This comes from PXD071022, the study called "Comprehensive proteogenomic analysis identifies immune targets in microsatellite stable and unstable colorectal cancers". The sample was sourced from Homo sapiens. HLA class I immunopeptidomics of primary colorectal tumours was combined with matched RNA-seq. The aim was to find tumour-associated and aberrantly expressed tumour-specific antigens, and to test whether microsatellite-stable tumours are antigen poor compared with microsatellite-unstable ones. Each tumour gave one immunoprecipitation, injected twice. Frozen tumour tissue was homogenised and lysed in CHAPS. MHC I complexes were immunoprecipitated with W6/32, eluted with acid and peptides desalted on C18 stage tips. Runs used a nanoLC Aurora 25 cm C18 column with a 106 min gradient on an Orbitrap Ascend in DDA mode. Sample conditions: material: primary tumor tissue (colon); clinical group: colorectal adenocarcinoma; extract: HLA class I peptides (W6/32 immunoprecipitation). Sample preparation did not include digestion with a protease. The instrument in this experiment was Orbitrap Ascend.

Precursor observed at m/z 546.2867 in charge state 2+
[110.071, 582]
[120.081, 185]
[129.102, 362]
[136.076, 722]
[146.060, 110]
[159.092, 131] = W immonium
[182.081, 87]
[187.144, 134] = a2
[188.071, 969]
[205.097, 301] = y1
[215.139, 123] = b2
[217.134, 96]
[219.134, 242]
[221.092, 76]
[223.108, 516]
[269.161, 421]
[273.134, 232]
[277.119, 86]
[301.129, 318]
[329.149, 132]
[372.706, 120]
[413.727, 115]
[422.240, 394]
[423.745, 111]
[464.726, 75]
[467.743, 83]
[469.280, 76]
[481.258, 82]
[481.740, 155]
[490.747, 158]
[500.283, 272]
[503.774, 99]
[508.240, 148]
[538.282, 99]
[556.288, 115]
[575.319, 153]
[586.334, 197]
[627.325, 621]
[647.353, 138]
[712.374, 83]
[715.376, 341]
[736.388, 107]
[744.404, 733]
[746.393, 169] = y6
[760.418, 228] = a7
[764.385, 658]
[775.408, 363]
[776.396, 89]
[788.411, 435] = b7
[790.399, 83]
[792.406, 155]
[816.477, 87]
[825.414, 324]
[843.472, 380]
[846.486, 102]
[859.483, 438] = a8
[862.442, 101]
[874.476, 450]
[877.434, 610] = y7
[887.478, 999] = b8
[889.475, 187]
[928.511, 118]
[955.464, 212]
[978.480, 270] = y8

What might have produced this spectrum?
LTMTRNAVW 99%

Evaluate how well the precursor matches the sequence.
The calculated m/z equals 546.2870; accordingly, the error equals -0.5 ppm.

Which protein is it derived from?
Importin subunit alpha-5 (KPNA1, P52294), residues 226 to 234; the same sequence is also encoded elsewhere (other genes: 1).